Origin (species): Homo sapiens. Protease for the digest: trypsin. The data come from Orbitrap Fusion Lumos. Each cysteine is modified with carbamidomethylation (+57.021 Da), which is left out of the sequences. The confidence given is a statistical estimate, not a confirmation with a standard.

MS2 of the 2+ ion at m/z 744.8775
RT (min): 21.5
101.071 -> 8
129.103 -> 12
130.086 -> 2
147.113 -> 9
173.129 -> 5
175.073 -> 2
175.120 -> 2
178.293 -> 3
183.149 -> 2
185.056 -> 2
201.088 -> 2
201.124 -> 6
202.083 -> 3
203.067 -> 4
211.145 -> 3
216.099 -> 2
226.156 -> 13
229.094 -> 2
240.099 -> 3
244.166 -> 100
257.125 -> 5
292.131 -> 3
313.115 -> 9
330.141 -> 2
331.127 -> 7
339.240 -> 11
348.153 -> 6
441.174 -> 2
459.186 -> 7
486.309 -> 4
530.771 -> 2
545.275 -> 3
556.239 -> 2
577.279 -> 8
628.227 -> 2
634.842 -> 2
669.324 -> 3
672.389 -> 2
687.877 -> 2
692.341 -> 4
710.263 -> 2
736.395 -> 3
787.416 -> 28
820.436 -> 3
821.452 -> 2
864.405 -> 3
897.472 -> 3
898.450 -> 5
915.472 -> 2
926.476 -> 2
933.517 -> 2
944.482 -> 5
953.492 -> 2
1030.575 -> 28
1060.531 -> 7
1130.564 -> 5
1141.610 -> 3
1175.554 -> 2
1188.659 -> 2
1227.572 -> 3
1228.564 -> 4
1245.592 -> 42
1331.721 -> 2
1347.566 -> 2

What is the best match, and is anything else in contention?
DSQQPIKFWDPK - very high

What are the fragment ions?
101.071: imm(Q), 129.103: y1-H2O, 130.086: y1-NH3, 147.113: y1, 175.073: a2, 183.149: int. PI-CO, 185.056: b2-H2O, 203.067: b2, 211.145: int. PI, 216.099: int. SQ, 226.156: y2-H2O, 244.166: y2, 257.125: int. QQ, 313.115: b3-H2O, 331.127: b3, 339.240: int. PIK, 441.174: b4-H2O, 459.186: b4, 486.309: int. PIKF, 545.275: y4, 556.239: b5, 577.279: int. KFWD, 634.842: y10-H2O++, 669.324: b6, 672.389: int. PIKFW, 692.341: y5, 787.416: int. PIKFWD, 820.436: y6, 926.476: b8-H2O, 933.517: y7, 944.482: b8, 1030.575: y8, 1130.564: b9, 1141.610: y9-NH3, 1227.572: b10-H2O, 1228.564: b10-NH3, 1245.592: b10

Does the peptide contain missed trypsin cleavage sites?
The count is 1, after K7.